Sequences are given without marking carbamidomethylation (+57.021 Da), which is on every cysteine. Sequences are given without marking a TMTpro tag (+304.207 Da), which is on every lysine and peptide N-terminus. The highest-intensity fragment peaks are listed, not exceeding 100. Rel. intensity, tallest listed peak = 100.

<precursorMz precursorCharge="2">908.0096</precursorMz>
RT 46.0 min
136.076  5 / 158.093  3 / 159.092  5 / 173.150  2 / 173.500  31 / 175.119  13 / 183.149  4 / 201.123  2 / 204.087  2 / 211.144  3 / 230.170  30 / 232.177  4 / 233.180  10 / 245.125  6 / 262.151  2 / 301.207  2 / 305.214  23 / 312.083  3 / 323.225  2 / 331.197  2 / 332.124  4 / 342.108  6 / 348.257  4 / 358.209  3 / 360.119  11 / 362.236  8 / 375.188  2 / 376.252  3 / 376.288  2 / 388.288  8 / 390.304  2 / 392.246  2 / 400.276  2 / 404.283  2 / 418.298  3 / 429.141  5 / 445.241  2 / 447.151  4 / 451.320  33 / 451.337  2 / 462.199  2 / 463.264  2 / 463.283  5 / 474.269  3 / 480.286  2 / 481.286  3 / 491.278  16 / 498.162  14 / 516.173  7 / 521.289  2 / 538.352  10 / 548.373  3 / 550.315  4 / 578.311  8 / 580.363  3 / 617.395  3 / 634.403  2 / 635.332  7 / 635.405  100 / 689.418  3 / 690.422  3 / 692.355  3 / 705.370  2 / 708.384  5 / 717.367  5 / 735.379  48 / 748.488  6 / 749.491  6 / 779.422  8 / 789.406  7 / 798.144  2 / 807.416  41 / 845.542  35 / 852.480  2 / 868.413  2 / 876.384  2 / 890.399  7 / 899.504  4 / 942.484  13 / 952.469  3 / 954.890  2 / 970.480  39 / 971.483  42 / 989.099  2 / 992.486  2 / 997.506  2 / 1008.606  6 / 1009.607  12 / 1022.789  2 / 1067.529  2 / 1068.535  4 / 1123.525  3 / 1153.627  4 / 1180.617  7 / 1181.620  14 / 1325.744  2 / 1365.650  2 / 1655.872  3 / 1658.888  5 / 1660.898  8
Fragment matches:
- 136.08: imm. Y
- 183.15: internal PL-CO
- 211.14: internal PL
- 305.21: cleaved tag
- 362.24: b1
- 451.32: y1
- 463.28: a2
- 491.28: b2
- 538.35: y2
- 550.32: a3
- 578.31: b3
- 617.40: y3-H2O
- 635.33: b4
- 635.41: y3
- 748.49: y4
- 779.42: a6
- 789.41: b6-H2O
- 807.42: b6
- 845.54: y5
- 899.50: parent-NH3++
- 942.48: a7
- 952.47: b7-H2O
- 970.48: b7
- 971.48: b7 isotope
- 1008.61: y6
- 1067.53: b8
- 1180.62: b9
Possible peptides:
1) GESGTAYPLPSK (99%)
Elemental formula: C69[13C]14H133N15[15N]4O25 | Calculated monoisotopic mass: 1814.0071 Da | Bonds covered: 10 of 11 | Protein: Protein TANC1 (Tanc1, Q6F6B3) | Location: 1602-1613 | Taxon: Rattus norvegicus | Order not fixed by the main ion series: T5-A6

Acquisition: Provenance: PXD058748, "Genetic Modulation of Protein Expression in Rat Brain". The sample was obtained from Rattus norvegicus. Recorded for this sample: material: whole brain. The digestion used trypsin. The peptide ions were fragmented by HCD; the mass spectrometer was Orbitrap Fusion.